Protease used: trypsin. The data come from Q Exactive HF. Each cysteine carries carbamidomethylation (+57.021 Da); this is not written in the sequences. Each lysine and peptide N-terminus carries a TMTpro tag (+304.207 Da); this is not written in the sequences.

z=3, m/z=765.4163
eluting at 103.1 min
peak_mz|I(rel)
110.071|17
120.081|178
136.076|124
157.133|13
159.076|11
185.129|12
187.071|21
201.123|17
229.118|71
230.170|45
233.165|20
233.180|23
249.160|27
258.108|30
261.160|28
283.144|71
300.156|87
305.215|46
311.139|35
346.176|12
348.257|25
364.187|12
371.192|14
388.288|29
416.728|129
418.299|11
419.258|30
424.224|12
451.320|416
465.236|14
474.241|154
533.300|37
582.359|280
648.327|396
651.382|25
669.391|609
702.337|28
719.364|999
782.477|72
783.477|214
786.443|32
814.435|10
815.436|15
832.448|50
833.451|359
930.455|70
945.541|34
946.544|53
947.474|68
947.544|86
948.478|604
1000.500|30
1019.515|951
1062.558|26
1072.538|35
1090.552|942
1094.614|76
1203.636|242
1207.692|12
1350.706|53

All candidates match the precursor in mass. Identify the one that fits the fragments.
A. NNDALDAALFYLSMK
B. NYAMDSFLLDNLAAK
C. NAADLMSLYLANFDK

NNDALDAALFYLSMK, option A.

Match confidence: 99%
Fragment assignments: 719.36 = b4; 669.39 = y3; 451.32 = y1; 648.33 = b3; 582.36 = y2; 120.08 = imm. F; 136.08 = imm. Y; 300.16 = int. DAL; 782.48 = y4; 283.14 = int. FY-CO; 229.12 = int. LD; 930.46 = b6-NH3; 947.47 = b6; 832.45 = b5; 305.22 = whole tag; 533.30 = b2; 311.14 = int. FY; 945.54 = y5; 1000.50 = b7-H2O; 419.26 = b1; 258.11 = int. DAA; 261.16 = int. LF; 702.34 = b4-NH3; 651.38 = y3-H2O; 187.07 = int. DA; 233.17 = int. LF-CO; 201.12 = int. LS; 371.19 = int. ALDA; 157.13 = int. AL-CO; 346.18 = int. YLS-H2O; 364.19 = int. YLS; 424.22 = int. LFY; 185.13 = int. AL; 159.08 = int. DA-CO; 814.44 = b5-H2O